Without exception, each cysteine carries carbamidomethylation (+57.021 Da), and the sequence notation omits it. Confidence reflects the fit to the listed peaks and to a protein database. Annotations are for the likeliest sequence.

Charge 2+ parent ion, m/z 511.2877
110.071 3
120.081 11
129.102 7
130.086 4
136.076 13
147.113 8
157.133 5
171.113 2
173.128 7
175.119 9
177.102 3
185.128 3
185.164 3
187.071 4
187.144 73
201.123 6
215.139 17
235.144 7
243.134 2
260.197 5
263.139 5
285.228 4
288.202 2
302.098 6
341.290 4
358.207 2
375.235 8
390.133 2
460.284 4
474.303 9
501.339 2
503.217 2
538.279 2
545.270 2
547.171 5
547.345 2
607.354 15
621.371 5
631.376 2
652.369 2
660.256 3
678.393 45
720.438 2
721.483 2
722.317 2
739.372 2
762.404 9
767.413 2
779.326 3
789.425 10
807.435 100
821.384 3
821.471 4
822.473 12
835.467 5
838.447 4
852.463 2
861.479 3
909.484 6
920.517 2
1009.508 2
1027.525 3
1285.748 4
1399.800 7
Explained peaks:
m/z 807.435: y_7
m/z 187.144: a_2
m/z 678.393: y_6
m/z 215.139: b_2
m/z 120.081: imm F
m/z 789.425: y_7-H2O
m/z 175.119: y_1
m/z 474.303: y_4
m/z 375.235: y_3
m/z 173.128: int. SL-CO
m/z 201.123: int. SL
m/z 621.371: y_5
m/z 358.207: y_3-NH3
m/z 920.517: y_8
m/z 243.134: int. LE
m/z 288.202: y_2
Leading candidate: TLEGFVSLR, probability 0.99
PTMs: none; Monoisotopic mass: 1020.5604 Da; Mass error: +0.4 ppm; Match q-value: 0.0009
Likely also present: ADDIFTAIR (2+), giving b_2 187.071, b_3 302.098, y_4 460.284, y_5 607.354, y_6 720.438, y_7 835.467

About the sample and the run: The protein sample was treated with trypsin for digestion. These spectra were measured on Orbitrap Exploris 480.